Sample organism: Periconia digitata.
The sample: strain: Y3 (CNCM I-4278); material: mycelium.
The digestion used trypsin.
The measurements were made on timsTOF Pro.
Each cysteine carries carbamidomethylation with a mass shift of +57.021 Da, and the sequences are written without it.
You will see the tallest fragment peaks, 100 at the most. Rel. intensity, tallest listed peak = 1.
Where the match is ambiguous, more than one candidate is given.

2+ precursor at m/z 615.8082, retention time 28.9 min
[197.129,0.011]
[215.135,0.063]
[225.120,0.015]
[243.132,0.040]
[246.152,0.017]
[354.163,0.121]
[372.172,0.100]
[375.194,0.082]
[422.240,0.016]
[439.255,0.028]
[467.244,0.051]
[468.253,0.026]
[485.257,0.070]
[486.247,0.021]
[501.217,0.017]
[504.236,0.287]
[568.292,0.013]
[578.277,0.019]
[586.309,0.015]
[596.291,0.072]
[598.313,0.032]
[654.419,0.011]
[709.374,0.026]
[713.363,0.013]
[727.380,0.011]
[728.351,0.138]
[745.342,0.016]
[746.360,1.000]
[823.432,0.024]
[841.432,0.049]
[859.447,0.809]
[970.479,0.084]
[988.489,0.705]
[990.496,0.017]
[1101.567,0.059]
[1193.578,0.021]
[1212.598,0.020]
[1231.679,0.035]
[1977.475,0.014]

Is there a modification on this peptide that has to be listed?
No.

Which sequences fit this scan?
ELELELEEAR (0.99)

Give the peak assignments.
746.360	y6
859.447	y7
988.489	y8
504.236	y4
728.351	y6-H2O
354.163	b3-H2O
372.172	b3
970.479	y8-H2O
375.194	y3
596.291	b5-H2O
485.257	b4
215.135	a2
1101.567	y9
467.244	b4-H2O
841.432	y7-H2O
243.132	b2
709.374	b6-H2O
246.152	y2
501.217	internal-ELEE
225.120	b2-H2O
727.380	b6